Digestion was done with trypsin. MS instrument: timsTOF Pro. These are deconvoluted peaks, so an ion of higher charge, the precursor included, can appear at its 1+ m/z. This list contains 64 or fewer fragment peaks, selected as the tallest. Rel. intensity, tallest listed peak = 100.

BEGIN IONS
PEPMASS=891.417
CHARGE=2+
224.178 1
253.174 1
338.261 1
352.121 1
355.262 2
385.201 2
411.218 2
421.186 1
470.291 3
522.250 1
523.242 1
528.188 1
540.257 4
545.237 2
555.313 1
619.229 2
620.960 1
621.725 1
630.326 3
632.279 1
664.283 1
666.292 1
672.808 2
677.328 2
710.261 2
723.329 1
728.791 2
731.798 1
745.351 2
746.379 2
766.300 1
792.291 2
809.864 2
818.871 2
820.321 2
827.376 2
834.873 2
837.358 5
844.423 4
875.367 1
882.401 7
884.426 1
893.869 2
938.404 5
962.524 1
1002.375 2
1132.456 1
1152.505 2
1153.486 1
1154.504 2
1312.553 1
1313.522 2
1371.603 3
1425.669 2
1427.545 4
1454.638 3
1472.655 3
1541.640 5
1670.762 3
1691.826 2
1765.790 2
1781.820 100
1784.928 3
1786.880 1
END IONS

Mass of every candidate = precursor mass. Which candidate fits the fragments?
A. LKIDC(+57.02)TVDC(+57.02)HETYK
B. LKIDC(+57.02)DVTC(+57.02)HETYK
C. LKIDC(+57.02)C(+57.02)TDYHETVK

The answer is B. Matched fragment ions of the b and y series: 12 for A, 15 for B and 6 for C.

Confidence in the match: 0.99
Assignments:
1781.82: precursor
882.40: precursor-H2O++
938.40: y7
837.36: y6
1427.55: y11
844.42: b7
540.26: y4
470.29: b4
1472.66: b12
1454.64: b12-H2O
1371.60: b11
630.33: b5
1152.51: y9
834.87: y13++
745.35: b6
411.22: y3
820.32: y6-NH3
677.33: y5
1312.55: y10
522.25: y4-H2O
224.18: b2-H2O
528.19: int. TC(+57.02)HE
523.24: y4-NH3